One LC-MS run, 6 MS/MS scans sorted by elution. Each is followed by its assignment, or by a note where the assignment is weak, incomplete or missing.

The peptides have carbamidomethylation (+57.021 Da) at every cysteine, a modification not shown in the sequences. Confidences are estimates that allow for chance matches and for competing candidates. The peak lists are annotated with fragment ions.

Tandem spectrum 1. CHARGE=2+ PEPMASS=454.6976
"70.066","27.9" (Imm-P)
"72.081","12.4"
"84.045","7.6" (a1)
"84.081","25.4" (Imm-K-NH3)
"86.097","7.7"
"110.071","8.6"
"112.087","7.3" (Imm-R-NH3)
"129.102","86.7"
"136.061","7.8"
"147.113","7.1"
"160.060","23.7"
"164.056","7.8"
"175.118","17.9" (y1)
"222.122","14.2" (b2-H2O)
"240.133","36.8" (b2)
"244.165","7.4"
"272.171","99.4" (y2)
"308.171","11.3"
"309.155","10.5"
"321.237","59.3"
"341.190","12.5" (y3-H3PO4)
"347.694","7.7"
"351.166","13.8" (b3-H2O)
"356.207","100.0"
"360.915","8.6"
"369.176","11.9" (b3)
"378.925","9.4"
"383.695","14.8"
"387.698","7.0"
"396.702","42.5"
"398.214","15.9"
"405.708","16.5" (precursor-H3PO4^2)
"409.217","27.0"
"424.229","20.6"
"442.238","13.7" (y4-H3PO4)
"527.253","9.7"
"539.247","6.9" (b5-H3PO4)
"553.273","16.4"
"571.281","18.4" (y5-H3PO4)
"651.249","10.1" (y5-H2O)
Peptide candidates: {"[Gln->pyro-Glu]-QKETS[Phospho]PR": "secure"}
PTMs: cyclisation to pyroglutamate on the N-terminus and phosphorylation on S5
Cleavages seen: 4 of 6
Measured neutral mass: 907.381 Da

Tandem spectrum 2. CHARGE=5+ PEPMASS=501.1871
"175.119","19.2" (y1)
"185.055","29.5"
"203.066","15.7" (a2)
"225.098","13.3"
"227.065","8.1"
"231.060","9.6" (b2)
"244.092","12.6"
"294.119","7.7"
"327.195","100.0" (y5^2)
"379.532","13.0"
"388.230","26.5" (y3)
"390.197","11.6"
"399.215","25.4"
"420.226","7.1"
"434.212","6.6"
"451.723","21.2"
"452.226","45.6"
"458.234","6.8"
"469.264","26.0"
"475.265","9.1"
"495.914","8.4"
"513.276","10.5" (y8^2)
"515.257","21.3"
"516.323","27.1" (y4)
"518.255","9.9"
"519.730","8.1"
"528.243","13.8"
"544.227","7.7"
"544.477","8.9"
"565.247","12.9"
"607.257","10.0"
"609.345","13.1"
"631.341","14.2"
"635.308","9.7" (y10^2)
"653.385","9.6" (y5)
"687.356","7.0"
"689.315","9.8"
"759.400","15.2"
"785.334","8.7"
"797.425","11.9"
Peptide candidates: {"DDSHS[Phospho]AEDS[Phospho]EDEKEDHKNVR": "outside chance", "DDS[Phospho]HSAEDS[Phospho]EDEKEDHKNVR": "outside chance", "DDS[Phospho]HS[Phospho]AEDSEDEKEDHKNVR": "outside chance"}
Positional isomers that this scan does not fully resolve.
Measured neutral mass: 2500.899 Da

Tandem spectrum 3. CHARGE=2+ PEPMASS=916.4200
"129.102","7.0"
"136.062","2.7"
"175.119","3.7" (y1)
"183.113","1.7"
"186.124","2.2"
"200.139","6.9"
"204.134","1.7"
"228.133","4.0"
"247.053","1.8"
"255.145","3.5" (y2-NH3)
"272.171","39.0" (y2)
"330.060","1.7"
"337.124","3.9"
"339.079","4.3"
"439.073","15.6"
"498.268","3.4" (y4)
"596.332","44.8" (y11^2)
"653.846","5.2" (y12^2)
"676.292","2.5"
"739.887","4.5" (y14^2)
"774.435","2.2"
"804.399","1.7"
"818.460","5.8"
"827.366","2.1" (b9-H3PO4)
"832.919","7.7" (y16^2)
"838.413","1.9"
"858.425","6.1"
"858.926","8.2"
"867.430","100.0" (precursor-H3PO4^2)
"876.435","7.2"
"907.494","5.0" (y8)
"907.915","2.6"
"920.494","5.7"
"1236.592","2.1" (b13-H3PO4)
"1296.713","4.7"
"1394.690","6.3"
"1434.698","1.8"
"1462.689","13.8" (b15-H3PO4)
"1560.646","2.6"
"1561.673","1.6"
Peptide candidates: {"S[Phospho]GEATDGARPQALPEPR": "secure"}
PTMs: phosphorylation on S1
Cleavages seen: 8 of 16
Measured neutral mass: 1830.825 Da

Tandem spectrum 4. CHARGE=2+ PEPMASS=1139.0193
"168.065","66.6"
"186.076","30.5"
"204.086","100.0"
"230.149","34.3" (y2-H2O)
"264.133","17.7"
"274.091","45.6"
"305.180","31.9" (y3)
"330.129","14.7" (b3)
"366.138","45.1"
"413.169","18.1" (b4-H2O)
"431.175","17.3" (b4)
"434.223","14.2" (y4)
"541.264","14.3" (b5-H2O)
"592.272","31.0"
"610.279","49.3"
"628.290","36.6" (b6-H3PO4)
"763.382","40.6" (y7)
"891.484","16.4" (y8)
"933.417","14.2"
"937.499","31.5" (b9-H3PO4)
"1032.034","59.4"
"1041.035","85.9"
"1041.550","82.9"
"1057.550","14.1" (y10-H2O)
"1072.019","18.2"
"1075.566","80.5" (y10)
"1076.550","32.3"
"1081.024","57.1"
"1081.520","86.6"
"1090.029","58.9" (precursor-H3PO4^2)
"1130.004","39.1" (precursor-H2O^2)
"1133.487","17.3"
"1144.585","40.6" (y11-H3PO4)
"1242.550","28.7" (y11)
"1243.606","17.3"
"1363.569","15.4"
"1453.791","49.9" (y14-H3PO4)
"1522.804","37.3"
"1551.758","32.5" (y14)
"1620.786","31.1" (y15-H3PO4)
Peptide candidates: {"EAETKS[Phospho]PLVS[Phospho]PSKSLEEGTK": "probable"}
PTMs: phosphorylation on S6 and phosphorylation on S10
Cleavages seen: 9 of 19
Taxon: Macaca mulatta
Measured neutral mass: 2276.024 Da

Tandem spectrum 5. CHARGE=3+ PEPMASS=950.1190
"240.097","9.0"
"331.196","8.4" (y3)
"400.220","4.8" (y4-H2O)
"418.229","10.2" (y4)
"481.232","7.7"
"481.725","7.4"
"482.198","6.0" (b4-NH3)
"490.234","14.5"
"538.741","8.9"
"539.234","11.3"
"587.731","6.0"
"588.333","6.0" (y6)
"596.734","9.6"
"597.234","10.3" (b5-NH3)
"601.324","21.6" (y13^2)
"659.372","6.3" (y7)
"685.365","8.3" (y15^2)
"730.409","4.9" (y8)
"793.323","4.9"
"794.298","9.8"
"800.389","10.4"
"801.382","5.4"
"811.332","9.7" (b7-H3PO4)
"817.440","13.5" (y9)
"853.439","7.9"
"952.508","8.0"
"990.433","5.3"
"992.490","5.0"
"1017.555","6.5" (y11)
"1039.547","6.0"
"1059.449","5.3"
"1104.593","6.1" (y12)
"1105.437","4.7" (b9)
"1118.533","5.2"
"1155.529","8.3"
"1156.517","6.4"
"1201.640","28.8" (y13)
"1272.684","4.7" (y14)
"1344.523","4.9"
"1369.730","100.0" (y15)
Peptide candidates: {"QPSWDQS[Phospho]PVSSTVPAPSSLSAAAVSPSK": "probable"}
PTMs: phosphorylation on S7
Cleavages seen: 12 of 27
Taxon: Macaca mulatta
Measured neutral mass: 2847.335 Da

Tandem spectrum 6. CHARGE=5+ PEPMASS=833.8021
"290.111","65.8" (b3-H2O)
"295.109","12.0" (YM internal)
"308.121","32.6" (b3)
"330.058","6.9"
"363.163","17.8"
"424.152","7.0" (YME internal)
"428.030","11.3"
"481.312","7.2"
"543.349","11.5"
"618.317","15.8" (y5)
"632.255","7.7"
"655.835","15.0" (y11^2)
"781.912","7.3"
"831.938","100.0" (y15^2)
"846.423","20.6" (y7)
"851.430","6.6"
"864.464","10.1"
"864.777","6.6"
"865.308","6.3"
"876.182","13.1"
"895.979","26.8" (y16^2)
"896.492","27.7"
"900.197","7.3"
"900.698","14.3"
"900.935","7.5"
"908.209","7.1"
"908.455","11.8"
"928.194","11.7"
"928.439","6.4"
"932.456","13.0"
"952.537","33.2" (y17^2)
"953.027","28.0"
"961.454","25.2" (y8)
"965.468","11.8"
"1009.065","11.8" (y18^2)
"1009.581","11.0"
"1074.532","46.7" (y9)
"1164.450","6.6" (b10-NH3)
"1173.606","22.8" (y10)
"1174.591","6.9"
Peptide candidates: {"GSYMEVEDNRS[Phospho]QVETDDLILKPGVVHVIDIDRGEEK": "uncertain", "GSYMEVEDNRSQVET[Phospho]DDLILKPGVVHVIDIDRGEEK": "outside chance", "GS[Phospho]YMEVEDNRSQVETDDLILKPGVVHVIDIDRGEEK": "outside chance"}
Positional isomers that this scan does not fully resolve.
Measured neutral mass: 4163.974 Da

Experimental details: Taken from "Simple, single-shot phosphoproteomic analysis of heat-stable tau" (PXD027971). The study covers Macaca mulatta and Rattus norvegicus. Sample conditions: material: dorsolateral prefrontal cortex; time: 7 years of age; age group: young; extract: heat-stable fraction, TiO2 phosphopeptide enrichment. Proteins were digested with trypsin. Instrument for these spectra: Q Exactive.